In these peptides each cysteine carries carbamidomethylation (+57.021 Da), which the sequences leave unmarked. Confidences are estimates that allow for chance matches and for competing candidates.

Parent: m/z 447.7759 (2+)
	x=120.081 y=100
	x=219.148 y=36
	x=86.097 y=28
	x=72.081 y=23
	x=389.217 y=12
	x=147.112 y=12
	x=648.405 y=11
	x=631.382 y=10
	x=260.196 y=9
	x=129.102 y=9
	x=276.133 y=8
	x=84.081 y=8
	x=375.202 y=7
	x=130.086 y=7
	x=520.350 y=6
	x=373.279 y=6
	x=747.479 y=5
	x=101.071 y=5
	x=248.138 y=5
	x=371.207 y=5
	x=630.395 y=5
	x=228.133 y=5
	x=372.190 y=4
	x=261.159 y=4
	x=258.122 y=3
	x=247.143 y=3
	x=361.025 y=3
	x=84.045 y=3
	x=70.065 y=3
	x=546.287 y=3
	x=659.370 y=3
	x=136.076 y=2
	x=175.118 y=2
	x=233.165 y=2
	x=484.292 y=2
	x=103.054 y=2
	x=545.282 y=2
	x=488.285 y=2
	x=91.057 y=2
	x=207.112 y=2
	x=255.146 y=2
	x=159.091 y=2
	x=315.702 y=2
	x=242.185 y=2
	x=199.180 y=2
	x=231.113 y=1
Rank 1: FVQFLLK
Confidence in the match: almost certain, 99%
Not ruled out: none found
PTMs: none; Chemical formula: C46H71N9O9; Mass error: -0.3 ppm; Bond coverage: 6 of 6; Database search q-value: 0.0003; Measured neutral mass: 893.537 Da; Residues whose order the peaks leave open: none
Fragment annotation:
72.081,immonium V
84.045,immonium Q-NH3
84.081,immonium K-NH3
86.097,immonium L/I
101.071,immonium Q
120.081,immonium F
129.102,y1-H2O
130.086,y1-NH3
147.112,y1
219.148,a2
228.133,internal VQ
233.165,internal FL-CO
242.185,y2-H2O
247.143,b2
248.138,internal QF-CO
260.196,y2
261.159,internal FL
276.133,internal QF
373.279,y3
375.202,b3
389.217,internal QFL
488.285,internal VQFL
520.350,y4
631.382,y5-NH3
648.405,y5
747.479,y6

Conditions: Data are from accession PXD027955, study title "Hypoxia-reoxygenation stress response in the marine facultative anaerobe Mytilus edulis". The biological source of the sample is Mytilus edulis. Recorded for this sample: material: digestive gland mitochondria; extract: phosphoprotein enrichment; treatment: hypoxia-reoxygenation (10 min anoxia, 15 min reoxygenation). The digesting enzyme was trypsin. Data acquired on Q Exactive.